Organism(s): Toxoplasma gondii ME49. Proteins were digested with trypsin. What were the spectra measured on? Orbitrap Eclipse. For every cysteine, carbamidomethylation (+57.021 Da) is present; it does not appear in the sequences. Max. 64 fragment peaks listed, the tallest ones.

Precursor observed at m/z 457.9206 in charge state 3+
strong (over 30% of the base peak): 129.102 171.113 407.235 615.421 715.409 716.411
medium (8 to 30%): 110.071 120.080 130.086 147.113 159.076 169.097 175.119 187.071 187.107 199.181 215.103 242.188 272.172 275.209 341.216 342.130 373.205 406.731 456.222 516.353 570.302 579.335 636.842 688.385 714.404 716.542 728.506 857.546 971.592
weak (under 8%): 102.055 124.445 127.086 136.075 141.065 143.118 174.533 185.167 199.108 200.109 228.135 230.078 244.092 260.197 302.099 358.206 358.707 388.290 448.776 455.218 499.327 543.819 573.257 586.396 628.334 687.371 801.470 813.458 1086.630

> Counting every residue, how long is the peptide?
Number of residues: 12.

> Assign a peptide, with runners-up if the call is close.
1. VDADNELVQLKK, 99%

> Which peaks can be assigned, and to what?
y5 (615.421) | y1-H2O (129.102) | y6 (728.506) | y1 (147.113) | b2 (215.103) | y1-NH3 (130.086) | a2 (187.107) | y7 (857.546) | y2 (275.209) | y11^2 (636.842) | y4 (516.353) | y10^2 (579.335) | y8 (971.592) | y3 (388.290) | int. DAD (302.099) | y9^2 (543.819) | y11-NH3^2 (628.334) | y4-NH3 (499.327) | y9 (1086.630) | Imm-E (102.055)

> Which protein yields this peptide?
Myosin F (TGME49_278870, A0A125YRU2), residues 57 to 68.